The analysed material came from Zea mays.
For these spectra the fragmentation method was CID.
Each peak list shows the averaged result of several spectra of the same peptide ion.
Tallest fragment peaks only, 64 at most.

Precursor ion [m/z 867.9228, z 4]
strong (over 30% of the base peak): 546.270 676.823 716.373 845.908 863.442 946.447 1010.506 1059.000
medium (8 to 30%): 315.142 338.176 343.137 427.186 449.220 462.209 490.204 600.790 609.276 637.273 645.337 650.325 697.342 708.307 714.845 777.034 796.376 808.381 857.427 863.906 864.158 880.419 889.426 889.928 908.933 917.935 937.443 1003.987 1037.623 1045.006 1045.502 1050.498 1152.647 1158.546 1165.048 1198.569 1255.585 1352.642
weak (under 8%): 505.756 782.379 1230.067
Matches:
1. HSLPGWTVQGHVEYVSGGPQPGGMFFAVPHGVH, probability 0.99
Mods: none
Monoisotopic mass: 3467.6622 Da
Intensity explained: 78%
Cleavages seen: 18 of 32
Stretches of unproven order: H1-L3, P4-H11, P19-Q20, G23-M24, H30-H33
Assigned peaks: b3 = 338.18; internal PGGM = 343.14; y4 = 449.22; internal PGGMF = 490.20; y9^2+ = 505.76; y5 = 546.27; b11^2+ = 600.79; internal PGGMFF = 637.27; y6 = 645.34; b12^2+ = 650.33; y13^2+ = 676.82; b13^2+ = 714.85; y7 = 716.37; b14^2+ = 796.38; b15^2+ = 845.91; y8 = 863.44; b16-18^2+ = 880.42; b16^2+ = 889.43; b16^2+ isotope = 889.93; b17-18^2+ = 908.93; b17^2+ = 917.94; b18-18^2+ = 937.44; b18^2+ = 946.45; y9 = 1010.51; b10-18 = 1045.50; b20^2+ = 1059.00; y11 = 1198.57; b24^2+ = 1230.07; y12 = 1255.59; y13 = 1352.64